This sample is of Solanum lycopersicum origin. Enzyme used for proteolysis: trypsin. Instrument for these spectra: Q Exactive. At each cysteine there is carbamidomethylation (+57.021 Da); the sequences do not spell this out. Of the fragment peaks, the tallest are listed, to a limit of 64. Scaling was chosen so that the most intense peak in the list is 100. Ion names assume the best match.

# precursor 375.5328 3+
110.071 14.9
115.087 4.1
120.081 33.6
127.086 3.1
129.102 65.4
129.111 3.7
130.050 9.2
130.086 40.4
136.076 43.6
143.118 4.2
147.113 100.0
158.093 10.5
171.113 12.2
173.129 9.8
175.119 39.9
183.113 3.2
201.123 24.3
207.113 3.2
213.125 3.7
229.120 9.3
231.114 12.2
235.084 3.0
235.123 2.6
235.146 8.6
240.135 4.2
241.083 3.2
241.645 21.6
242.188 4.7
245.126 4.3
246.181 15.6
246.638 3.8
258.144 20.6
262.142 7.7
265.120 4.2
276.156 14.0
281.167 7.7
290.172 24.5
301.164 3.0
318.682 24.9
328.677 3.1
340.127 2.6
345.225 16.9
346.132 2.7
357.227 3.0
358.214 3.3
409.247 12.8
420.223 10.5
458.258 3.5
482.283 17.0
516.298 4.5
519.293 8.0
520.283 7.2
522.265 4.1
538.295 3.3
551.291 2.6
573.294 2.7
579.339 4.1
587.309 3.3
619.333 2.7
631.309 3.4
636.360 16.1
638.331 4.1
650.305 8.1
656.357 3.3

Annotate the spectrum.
{"y1 +K": 147.11, "y2 +V": 246.18, "y3 +Y": 409.25, "y4 +E": 538.30, "b2 +KI": 242.19, "b4 +SE": 458.26, "b5 +E": 587.31, "y1-H2O": 129.10, "y1-NH3": 130.09, "y4-H2O": 520.28, "y5-NH3": 650.31, "immonium Y": 136.08}

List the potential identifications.
KISEEEYVK (prob. 0.99)

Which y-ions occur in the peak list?
y1, y2, y3 and y4.

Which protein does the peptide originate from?
5-methyltetrahydropteroyltriglutamate--homocysteine S-methyltransferase (ER69, A0A3Q7ILD3), residues 457 to 465.

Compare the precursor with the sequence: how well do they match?
Compared with the calculated m/z (375.5326), the error amounts to +0.4 ppm.